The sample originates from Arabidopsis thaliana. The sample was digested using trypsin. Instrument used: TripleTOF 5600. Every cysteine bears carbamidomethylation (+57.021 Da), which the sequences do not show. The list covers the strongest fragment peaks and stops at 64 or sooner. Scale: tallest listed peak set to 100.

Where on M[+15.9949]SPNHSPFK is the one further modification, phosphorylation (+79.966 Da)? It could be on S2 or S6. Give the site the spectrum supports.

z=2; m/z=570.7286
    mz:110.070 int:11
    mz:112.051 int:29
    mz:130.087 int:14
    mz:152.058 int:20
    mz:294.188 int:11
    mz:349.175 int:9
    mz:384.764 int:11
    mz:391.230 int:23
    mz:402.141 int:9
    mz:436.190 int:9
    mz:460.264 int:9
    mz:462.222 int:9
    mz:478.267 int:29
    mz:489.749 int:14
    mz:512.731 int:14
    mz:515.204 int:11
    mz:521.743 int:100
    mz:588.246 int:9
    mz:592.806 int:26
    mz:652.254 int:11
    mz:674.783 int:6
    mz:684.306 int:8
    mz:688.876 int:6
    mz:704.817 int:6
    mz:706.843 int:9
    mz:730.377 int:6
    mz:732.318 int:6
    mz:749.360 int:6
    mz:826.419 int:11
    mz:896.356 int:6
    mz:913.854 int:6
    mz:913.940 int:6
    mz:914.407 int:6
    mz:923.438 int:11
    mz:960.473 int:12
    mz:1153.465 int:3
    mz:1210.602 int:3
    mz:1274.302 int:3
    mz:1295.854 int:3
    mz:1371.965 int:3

Compatible with y4 at 478.267 and y7 at 826.419: S2. Not compatible: S6. Site: S2. Peptide: M[+15.9949]S[+79.9663]PNHSPFK.

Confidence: near certain
Annotation: 110.070 -> imm H, 130.087 -> y1-NH3, 391.230 -> y3, 460.264 -> y4-H2O, 478.267 -> y4, 521.743 -> parent-H3PO4++, 652.254 -> b6-H3PO4, 826.419 -> y7, 896.356 -> b8-H3PO4